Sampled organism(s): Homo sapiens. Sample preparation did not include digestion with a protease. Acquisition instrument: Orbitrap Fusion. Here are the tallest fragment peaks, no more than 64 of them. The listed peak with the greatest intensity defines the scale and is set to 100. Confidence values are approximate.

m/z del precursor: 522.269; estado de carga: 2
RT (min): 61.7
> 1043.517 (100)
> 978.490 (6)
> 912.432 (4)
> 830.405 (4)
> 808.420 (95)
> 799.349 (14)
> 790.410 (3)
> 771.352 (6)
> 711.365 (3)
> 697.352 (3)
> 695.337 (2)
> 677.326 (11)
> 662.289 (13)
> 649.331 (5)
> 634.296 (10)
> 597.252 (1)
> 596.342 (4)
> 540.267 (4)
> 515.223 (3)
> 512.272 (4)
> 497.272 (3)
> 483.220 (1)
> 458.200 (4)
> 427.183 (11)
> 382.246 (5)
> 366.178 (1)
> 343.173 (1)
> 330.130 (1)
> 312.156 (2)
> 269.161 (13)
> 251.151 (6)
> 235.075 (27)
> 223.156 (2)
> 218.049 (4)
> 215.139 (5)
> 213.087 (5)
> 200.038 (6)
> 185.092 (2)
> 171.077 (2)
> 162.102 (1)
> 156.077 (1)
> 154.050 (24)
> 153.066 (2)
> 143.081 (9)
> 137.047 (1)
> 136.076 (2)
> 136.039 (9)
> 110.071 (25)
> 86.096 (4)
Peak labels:
* 382.25 = y3
* 343.17 = b3
* 458.20 = b4
* 515.22 = b5
* 662.29 = b6
* 799.35 = b7
* 912.43 = b8
* 634.30 = a6
* 771.35 = a7
* 86.10 = imm. L/I
* 110.07 = imm. H
Interpretation: RADDGFHLL (confident)
Formula: C46H70N14O14 | Backbone bonds with an ion: 6 of 8 | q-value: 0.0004 | Source protein: Nucleolar protein 6 (NOL6, Q9H6R4) | Location: 451-459 | Taxon: Homo sapiens | Neutral mass: 1042.523 Da | Residues whose order the peaks leave open: R1-D3
Probably mixed in: SM(ox)PDVDLHL (2+, m/z 521.75): b2 235.08, y2 269.16, y4 497.27, y5 596.34, y6 711.37, y7 808.42